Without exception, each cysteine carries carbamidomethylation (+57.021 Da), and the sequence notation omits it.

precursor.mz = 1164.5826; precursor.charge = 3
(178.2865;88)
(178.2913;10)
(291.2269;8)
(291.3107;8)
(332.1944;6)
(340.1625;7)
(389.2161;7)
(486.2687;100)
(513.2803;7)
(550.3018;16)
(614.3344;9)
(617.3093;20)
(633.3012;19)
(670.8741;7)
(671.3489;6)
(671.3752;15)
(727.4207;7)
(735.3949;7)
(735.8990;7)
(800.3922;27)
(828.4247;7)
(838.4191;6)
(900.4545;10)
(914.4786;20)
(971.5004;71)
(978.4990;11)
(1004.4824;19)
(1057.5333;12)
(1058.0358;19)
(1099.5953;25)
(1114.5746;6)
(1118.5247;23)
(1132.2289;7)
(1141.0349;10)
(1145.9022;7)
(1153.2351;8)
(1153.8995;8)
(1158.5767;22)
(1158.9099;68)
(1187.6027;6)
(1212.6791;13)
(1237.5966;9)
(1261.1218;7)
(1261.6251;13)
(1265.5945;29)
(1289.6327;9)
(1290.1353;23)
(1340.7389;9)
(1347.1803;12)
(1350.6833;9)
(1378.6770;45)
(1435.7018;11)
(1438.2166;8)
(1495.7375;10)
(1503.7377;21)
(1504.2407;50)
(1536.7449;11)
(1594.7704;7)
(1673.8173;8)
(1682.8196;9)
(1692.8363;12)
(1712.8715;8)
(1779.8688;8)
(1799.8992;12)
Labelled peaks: 332.1944 [y3 +GQK] | 389.2161 [y4 +G] | 486.2687 [y5 +P] | 617.3093 [y6 +M] | 914.4786 [y9 +PSI] | 971.5004 [y10 +G] | 1099.5953 [y11 +K] | 550.3018 [y11++] | 1212.6791 [y12 +L] | 1340.7389 [y14 +GA] | 670.8741 [y14++] | 735.3949 [y15++ +E] | 828.4247 [y17++ +GE] | 1712.8715 [y18 +G] | 1799.8992 [y19 +S] | 900.4545 [y19++] | 978.4990 [y21++ +GV] | 1057.5333 [y23++ +GT] | 1187.6027 [y25++ +FI] | 513.2803 [b4] | 671.3489 [b6 +SA] | 800.3922 [b7 +E] | 1004.4824 [b9 +GF] | 1118.5247 [b10 +N] | 1265.5945 [b11 +F] | 633.3012 [b11++] | 1378.6770 [b12 +I] | 1435.7018 [b13 +G] | 1536.7449 [b14 +T] | 1692.8363 [b16 +GV] | 1779.8688 [b17 +S] | 1261.1218 [b25++] | 1289.6327 [b26++ +G] | 1438.2166 [b29++ +PSI] | 1503.7377 [b30++ +M] | 1237.5966 [a11] | 1350.6833 [a12] | 1158.5767 [precursor-H2O+++] | 1158.9099 [precursor-NH3+++] | 340.1625 [internal PGGQ] | 735.8990 [y15++ M+1] | 1058.0358 [y23++ M+1] | 1261.6251 [b25++ M+1] | 1290.1353 [b26++ M+1] | 1504.2407 [b30++ M+1]
Assignment: NRELSAEGFNFIGTGVSGGEEGALKGPSIMPGGQK
Confidence: near certain
Could also be: none found
Monoisotopic mass: 3490.7151 Da
Precursor mass error: +3.1 ppm
Cleavages seen: 22 of 34
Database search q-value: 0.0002
Source protein: 6-phosphogluconate dehydrogenase, decarboxylating (gnd, P00350)
Species: Escherichia coli
Measured neutral mass: 3490.726 Da

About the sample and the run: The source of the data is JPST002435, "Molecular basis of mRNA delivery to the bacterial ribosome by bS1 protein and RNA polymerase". Taxon: Escherichia coli. The sample: fraction: peptide SEC fraction 6. The digestion used trypsin. Instrument used: Orbitrap Fusion Lumos. Fragmentation used: HCD.